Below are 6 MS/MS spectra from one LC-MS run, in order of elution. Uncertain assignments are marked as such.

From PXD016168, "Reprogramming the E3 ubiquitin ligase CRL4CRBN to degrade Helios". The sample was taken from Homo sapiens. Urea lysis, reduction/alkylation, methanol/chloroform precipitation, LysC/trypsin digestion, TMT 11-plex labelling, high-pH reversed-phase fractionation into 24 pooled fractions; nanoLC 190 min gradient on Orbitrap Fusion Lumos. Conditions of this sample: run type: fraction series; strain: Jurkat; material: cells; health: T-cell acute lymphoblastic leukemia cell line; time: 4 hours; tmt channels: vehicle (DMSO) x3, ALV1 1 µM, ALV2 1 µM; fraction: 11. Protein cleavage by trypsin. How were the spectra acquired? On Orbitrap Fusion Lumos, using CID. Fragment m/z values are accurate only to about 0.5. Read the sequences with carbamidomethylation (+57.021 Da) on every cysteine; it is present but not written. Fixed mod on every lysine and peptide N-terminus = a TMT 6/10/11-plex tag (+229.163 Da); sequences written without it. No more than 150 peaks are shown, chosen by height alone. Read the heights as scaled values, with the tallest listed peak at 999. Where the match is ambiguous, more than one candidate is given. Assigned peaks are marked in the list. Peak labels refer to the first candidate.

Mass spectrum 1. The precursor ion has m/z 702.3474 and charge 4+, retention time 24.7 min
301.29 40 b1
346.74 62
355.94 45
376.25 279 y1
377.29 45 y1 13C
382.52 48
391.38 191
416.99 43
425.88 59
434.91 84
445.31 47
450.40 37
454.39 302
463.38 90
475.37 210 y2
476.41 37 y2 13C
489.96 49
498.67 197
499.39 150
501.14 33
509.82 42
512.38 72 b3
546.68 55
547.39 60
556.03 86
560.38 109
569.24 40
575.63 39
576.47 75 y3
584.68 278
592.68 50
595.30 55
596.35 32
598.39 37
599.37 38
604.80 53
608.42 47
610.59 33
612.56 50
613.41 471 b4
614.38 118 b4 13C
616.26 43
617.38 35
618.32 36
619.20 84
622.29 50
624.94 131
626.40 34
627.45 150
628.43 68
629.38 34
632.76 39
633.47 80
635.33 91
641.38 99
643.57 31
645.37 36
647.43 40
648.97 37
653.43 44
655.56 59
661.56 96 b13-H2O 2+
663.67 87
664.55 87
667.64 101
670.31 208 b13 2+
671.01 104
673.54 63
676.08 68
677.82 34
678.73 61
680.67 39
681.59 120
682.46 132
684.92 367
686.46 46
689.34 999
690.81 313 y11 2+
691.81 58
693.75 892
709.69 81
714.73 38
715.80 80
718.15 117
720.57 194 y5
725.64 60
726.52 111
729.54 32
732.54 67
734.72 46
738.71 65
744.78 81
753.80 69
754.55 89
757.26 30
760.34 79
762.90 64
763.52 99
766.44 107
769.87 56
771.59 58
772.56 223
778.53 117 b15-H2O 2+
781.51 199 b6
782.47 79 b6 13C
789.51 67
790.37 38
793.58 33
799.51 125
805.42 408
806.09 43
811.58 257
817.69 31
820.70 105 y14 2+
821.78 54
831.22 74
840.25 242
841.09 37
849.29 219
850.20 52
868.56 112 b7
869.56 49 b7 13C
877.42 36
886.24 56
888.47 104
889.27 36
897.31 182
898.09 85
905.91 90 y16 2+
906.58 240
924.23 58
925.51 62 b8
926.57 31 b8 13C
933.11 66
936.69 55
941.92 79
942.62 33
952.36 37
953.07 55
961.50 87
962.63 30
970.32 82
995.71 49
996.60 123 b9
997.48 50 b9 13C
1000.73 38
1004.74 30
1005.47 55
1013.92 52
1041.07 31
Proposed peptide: APNTPASGANGDGSM[+15.9949]S[-18.0106]QTQSGSTVK - 25%; APNTPASGANGDGSM[+15.9949]SQTQS[-18.0106]GSTVK - 20%; APNTPASGANGDGS[-18.0106]M[+15.9949]SQTQSGSTVK - 15%; APNTPASGANGDGSM[+15.9949]SQT[-18.0106]QSGSTVK - 15%
The doubt is over which residue is modified.

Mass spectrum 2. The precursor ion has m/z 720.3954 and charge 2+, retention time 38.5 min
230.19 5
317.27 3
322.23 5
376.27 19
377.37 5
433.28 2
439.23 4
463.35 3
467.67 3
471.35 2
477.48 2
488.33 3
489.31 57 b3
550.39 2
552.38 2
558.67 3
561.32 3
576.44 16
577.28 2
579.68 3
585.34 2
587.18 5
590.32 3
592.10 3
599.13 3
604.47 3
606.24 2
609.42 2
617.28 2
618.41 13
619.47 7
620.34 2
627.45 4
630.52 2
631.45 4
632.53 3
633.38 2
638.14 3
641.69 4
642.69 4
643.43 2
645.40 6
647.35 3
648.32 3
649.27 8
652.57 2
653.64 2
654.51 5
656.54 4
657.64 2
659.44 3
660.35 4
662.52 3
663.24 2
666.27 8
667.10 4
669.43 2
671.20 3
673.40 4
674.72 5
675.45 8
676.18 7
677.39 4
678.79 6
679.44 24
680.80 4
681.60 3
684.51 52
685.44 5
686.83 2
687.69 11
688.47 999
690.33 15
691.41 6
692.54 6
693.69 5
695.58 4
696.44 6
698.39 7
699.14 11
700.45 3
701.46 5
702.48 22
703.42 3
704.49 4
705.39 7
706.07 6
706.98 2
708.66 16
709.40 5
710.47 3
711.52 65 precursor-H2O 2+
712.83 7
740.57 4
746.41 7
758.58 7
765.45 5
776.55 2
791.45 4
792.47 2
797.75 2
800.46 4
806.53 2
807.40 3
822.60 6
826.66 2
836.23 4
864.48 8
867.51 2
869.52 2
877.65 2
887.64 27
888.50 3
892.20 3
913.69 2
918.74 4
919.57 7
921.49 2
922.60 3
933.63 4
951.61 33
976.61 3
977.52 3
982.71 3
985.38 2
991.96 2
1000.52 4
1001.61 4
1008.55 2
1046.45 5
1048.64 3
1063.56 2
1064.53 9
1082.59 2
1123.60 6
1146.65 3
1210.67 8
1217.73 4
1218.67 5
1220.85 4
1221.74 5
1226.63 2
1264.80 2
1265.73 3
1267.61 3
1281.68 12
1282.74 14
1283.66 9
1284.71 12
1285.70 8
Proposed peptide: SGDEM[+15.9949]VSLK - 90%
Modifications: oxidation on M5
Calculated monoisotopic mass: 1438.7743 Da
Mass error: +1.3 ppm
Taxon: Homo sapiens

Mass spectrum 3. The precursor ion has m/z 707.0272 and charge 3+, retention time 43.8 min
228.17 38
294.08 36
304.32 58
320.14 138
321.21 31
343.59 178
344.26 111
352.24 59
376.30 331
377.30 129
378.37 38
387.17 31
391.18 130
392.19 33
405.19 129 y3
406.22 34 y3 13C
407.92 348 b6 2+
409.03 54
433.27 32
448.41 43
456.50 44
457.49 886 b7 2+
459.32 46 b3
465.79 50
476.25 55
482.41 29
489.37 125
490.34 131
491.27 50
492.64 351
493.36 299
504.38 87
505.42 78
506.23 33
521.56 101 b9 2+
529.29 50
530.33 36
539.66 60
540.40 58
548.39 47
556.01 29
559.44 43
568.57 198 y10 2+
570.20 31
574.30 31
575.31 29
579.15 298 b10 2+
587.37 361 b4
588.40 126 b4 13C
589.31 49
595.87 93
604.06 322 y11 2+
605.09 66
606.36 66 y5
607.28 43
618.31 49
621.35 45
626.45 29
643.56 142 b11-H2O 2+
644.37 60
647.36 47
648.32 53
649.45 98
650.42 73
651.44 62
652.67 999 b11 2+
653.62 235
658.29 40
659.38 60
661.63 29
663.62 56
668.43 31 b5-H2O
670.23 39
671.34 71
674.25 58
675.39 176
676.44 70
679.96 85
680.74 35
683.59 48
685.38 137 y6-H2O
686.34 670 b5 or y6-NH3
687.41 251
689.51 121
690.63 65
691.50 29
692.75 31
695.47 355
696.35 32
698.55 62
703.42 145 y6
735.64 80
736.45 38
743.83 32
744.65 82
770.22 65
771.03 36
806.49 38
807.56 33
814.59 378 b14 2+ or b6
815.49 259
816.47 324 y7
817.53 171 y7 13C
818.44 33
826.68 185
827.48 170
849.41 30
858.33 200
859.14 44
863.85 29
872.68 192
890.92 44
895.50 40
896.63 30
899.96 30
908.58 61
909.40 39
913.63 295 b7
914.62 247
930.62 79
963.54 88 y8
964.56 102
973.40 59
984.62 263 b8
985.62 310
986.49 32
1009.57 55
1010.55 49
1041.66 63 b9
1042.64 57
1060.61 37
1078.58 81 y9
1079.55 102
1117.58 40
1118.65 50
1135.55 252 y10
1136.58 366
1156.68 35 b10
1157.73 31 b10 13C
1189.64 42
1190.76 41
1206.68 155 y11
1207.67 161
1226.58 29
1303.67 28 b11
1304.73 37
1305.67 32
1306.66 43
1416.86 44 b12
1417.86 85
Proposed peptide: TGAQVQVAGDM[+15.9949]LPNSTER - 99%
Modifications: oxidation on M11
Calculated monoisotopic mass: 2118.0578 Da
Mass error: +0.9 ppm

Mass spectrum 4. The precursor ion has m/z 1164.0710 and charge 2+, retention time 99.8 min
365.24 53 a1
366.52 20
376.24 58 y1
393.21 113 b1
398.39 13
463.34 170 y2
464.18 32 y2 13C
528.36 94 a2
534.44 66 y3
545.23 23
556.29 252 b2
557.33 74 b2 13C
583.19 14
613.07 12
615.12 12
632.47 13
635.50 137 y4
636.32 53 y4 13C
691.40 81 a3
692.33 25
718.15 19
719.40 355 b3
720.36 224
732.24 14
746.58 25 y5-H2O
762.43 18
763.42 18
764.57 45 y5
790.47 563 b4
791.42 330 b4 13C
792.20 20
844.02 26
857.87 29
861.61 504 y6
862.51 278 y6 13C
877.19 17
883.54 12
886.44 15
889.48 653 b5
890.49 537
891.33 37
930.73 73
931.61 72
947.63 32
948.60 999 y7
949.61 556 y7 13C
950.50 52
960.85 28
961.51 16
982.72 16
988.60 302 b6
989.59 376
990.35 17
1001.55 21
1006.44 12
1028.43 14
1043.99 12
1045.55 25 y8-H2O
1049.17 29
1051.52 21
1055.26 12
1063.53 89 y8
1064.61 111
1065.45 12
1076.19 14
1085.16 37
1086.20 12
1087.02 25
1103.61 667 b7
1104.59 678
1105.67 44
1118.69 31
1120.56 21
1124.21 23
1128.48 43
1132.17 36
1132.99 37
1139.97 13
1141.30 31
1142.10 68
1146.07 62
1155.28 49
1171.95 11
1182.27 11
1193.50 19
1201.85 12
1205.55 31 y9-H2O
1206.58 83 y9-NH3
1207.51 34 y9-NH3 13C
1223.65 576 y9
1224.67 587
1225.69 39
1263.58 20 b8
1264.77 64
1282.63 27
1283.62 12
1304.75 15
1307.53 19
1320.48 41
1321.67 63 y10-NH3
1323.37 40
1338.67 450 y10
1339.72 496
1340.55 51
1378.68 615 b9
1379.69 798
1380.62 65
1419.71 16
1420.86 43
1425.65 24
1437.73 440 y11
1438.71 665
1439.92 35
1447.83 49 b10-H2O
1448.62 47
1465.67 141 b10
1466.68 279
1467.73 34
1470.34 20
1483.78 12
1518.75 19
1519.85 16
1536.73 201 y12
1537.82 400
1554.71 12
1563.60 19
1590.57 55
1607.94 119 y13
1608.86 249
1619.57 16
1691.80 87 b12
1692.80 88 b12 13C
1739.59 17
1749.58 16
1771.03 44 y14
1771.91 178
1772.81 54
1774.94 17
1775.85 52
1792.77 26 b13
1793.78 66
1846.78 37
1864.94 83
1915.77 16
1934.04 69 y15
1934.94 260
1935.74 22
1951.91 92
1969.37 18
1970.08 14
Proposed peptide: YYYAVVDCDSPETASK at M+1 - 99%
Modifications: only the fixed ones
Calculated monoisotopic mass: 2325.1241 Da
Taxon: Homo sapiens

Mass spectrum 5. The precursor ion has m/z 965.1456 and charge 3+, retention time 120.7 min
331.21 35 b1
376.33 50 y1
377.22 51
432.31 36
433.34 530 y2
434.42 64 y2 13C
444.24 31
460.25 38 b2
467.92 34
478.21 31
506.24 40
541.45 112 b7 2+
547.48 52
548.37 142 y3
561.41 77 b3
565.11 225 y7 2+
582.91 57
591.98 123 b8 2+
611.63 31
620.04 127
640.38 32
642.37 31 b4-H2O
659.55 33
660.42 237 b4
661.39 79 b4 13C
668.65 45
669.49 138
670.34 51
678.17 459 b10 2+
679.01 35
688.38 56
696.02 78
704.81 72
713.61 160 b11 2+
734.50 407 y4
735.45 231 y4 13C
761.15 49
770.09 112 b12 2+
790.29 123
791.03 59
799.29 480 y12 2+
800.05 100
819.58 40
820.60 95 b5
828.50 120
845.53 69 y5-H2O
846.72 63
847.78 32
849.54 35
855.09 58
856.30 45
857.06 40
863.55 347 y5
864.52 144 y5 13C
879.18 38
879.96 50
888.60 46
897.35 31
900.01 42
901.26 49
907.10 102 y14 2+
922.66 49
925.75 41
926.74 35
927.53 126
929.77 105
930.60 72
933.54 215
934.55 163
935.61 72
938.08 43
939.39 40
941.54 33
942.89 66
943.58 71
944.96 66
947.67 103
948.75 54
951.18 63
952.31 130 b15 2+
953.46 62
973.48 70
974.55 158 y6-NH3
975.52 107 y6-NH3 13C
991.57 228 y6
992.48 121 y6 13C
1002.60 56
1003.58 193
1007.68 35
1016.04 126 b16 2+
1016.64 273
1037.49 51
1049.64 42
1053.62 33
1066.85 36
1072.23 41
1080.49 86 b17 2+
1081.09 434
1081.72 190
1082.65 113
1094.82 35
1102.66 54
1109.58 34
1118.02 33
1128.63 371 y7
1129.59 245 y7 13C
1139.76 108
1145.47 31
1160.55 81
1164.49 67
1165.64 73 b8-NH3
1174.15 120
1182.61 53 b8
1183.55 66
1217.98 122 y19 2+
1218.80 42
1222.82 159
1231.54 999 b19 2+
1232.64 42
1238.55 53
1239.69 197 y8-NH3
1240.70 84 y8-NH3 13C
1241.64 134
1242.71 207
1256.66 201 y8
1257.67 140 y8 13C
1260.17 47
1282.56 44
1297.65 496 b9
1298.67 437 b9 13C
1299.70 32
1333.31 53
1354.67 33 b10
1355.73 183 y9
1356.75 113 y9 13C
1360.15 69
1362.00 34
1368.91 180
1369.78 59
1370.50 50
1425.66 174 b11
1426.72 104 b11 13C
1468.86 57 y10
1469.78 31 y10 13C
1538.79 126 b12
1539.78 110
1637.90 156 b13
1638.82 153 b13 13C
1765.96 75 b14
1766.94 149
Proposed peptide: TQ[+0.9840]TVCNFTDGALVQHQEWDGK - 95%
Modifications: deamidation on Q2
Calculated monoisotopic mass: 2892.4118 Da
Mass error: +1.1 ppm

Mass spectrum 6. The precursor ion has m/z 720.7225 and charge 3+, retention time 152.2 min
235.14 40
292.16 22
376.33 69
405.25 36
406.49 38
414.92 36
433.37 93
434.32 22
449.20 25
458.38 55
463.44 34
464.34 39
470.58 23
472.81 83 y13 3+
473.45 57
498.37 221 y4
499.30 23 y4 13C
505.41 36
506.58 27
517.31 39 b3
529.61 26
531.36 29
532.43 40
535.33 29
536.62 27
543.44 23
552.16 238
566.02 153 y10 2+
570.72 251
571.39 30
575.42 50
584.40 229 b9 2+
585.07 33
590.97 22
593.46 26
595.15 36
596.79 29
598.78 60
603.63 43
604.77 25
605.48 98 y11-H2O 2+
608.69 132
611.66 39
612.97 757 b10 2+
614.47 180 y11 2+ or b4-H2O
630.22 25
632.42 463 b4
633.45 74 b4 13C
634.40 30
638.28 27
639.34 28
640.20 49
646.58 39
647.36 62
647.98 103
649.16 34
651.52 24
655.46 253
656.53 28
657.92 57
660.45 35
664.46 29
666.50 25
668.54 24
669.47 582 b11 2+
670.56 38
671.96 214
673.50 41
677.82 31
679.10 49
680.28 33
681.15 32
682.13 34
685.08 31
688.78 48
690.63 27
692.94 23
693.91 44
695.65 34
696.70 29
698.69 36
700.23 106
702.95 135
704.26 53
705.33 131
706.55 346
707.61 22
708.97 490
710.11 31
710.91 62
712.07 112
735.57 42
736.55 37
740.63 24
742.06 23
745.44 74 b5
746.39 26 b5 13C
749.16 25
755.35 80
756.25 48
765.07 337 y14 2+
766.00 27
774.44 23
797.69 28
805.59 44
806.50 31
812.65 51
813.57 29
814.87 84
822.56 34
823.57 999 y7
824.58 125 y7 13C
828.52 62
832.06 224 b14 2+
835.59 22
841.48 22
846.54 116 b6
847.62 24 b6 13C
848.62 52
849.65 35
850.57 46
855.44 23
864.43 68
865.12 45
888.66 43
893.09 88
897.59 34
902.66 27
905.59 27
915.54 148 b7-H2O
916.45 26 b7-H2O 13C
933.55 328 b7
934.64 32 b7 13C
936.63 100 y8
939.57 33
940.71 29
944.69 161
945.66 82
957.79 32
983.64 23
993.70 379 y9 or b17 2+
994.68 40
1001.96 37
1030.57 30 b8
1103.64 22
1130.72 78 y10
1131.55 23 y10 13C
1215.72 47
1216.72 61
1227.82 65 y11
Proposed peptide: GTEDITSPHGIPLDLLD[-18.0106]R - 85%
Modifications: dehydration on D17
Calculated monoisotopic mass: 2159.1425 Da
Mass error: +1.4 ppm
Taxon: Homo sapiens